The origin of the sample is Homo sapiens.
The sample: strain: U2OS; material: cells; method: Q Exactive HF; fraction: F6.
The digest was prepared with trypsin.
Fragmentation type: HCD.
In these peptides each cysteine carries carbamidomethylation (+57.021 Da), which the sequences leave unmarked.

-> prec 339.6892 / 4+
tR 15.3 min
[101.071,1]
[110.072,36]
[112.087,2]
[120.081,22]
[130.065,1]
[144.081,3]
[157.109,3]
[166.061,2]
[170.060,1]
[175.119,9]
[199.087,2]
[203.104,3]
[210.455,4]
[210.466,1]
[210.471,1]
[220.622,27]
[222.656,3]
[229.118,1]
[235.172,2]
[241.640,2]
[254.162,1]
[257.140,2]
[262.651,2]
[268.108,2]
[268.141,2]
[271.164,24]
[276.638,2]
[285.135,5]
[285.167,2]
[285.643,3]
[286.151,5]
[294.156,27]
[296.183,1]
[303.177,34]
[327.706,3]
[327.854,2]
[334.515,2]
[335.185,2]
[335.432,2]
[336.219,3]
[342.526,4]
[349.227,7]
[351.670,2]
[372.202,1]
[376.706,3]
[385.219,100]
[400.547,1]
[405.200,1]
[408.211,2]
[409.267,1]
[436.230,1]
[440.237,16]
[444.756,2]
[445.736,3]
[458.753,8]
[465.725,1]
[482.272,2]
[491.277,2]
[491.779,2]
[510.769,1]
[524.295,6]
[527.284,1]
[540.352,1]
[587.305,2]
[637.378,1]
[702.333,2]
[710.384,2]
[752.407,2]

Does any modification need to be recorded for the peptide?
None.

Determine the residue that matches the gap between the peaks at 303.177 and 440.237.
The spacing of 137.060 matches histidine (H), whose residue mass is 137.059.

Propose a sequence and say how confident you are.
RRLDLDFHQR - very strong

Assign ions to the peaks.
101.071 is imm(Q) | 110.072 is imm(H) | 112.087 is imm(R-NH3) | 120.081 is imm(F) | 157.109 is b2++ | 175.119 is y1 | 220.622 is y3++ | 229.118 is internal-LD | 257.140 is internal-FH-CO | 262.651 is b4-NH3++ | 271.164 is b4++ | 285.135 is internal-FH | 285.167 is y2-H2O | 285.643 is y4-NH3++ | 286.151 is y2-NH3 | 294.156 is y4++ | 296.183 is b2-NH3 | 303.177 is y2 | 327.706 is b5++ | 335.185 is precursor-H2O++++ | 335.432 is precursor-NH3++++ | 351.670 is y5++ | 376.706 is b6-NH3++ | 385.219 is b6++ | 400.547 is y9+++ | 408.211 is y6++ | 409.267 is b3-NH3 | 440.237 is y3 | 458.753 is b7++ | 465.725 is y7++ | 524.295 is b4-NH3 | 527.284 is b8++ | 587.305 is y4 | 637.378 is b5-NH3 | 702.333 is y5 | 752.407 is b6-NH3

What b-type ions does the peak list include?
b2, b4, b5, b6, b7 and b8.

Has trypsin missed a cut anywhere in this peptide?
After R1 and R2; 2 in total.

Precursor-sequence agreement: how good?
Theoretical m/z = 339.6877, thus error = +4.3 ppm.

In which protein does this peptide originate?
Zinc finger protein 224 (ZNF224, Q9NZL3), residues 439 to 448; it is shared, with other genes numbering 1.